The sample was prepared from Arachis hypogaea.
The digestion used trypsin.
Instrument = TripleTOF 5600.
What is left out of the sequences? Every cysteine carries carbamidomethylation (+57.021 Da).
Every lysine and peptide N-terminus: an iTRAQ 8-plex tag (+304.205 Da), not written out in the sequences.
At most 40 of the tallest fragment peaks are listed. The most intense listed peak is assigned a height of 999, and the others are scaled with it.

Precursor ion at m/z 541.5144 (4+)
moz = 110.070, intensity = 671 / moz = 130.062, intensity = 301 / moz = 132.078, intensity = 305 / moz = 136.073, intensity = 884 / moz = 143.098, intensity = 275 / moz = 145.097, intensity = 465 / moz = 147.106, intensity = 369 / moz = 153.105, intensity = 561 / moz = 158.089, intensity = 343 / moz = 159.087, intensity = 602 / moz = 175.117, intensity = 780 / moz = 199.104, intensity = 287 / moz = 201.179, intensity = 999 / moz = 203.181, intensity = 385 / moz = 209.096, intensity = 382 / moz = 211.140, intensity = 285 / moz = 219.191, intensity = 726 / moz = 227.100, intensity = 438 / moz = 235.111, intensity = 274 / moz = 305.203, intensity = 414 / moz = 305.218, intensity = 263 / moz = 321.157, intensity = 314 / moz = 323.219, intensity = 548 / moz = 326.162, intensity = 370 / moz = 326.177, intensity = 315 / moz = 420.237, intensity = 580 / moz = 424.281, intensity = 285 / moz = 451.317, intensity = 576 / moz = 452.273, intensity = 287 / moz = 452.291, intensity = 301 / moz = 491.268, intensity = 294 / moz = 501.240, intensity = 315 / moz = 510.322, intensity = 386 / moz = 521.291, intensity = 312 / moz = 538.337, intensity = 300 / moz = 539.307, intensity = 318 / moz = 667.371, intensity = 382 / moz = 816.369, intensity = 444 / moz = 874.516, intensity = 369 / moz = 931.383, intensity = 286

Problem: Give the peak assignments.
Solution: 175.117 is y1; 501.240 is y3; 931.383 is y6; 452.273 is b1; 539.307 is b2; 667.371 is b3; 158.089 is y1-NH3; 521.291 is b2-H2O; 424.281 is a1; 136.073 is Imm-Y; 159.087 is Imm-W

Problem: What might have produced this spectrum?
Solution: FSQEPEPIDWEYYR
Assignment confidence: 99%

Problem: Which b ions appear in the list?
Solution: b1, b2 and b3.

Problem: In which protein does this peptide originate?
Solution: ATP synthase subunit d, mitochondrial (Ahy_A09g041504, A0A444XT34), residues 55 to 68.